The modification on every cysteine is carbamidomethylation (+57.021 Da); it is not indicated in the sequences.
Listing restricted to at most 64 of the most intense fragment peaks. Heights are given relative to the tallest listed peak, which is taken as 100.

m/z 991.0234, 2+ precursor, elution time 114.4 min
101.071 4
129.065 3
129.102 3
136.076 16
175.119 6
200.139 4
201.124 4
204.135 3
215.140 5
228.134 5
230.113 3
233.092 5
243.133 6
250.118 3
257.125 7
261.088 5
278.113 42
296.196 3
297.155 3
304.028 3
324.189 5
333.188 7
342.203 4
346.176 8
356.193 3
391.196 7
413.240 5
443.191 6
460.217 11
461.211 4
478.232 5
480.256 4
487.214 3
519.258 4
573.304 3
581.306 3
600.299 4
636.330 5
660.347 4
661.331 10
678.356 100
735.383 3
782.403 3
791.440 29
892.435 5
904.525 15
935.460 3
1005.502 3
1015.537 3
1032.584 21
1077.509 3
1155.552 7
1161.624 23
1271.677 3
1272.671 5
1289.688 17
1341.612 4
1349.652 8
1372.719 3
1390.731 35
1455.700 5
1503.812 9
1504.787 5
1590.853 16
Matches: {"YNISLTQEQIIPTFGTR": "confident"}
Formula: C89H141N23O28 | Theoretical neutral mass: 1980.0316 Da | Matched intensity: 77% | Cleavages seen: 14 of 16 | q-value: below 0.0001 | Protein: Aminotransferase (HCBAA847_1753, A0AAI8MNS3) | Location: 79-95 | Species: Helicobacter cinaedi | Measured neutral mass: 1980.032 Da
Fragment ions: {"Imm-Q": 101.07, "Imm-Y": 136.08, "y1": 175.12, "int(NI-CO)": 200.14, "int(IS)": 201.12, "int(LT)": 215.14, "int(NI)": 228.13, "int(TQ)": 230.11, "a2": 250.12, "b2-NH3": 261.09, "b2": 278.11, "y3": 333.19, "int(PTF)": 346.18, "b3": 391.20, "b4-H2O": 460.22, "b4": 478.23, "y4": 480.26, "int(TQEQ)": 487.21, "b5-H2O": 573.30, "y5": 581.31, "y6-H2O": 660.35, "y6-NH3": 661.33, "y6": 678.36, "y7": 791.44, "y8": 904.53, "y9": 1032.58, "y10": 1161.62, "y11-H2O": 1271.68, "y11": 1289.69, "y12-H2O": 1372.72, "y12": 1390.73, "y13": 1503.81, "y14": 1590.85}
Apparently also in the isolation window: GAQVYLGSAELGGVCAMLGK (2+, m/z 991.00): b2 129.07, y2 204.14, b3 257.13, b4 356.19, b5 519.26, y9 892.44, y14 1349.65

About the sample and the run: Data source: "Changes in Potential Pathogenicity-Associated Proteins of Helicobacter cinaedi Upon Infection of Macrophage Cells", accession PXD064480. The sample derives from Helicobacter cinaedi CCUG 18818 = ATCC BAA-847. Sample details: strain: ATCC BAA-847. Digestion was done with trypsin. Measured on Q Exactive HF.